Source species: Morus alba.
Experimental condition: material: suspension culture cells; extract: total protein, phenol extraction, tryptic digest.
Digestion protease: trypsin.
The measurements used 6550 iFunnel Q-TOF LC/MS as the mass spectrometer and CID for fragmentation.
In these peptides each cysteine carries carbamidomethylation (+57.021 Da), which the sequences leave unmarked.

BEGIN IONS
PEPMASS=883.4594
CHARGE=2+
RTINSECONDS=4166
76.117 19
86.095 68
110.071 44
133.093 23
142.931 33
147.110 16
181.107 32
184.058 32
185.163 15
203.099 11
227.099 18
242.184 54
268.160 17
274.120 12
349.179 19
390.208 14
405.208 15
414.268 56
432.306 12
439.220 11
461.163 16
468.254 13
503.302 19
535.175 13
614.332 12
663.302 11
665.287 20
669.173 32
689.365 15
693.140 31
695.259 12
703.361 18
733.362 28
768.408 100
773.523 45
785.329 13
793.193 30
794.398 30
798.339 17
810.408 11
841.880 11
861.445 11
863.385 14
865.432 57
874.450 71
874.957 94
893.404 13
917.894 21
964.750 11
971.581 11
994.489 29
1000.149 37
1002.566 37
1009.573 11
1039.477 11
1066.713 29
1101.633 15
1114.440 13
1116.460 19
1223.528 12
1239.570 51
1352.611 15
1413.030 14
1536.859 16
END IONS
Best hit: no peptide assigned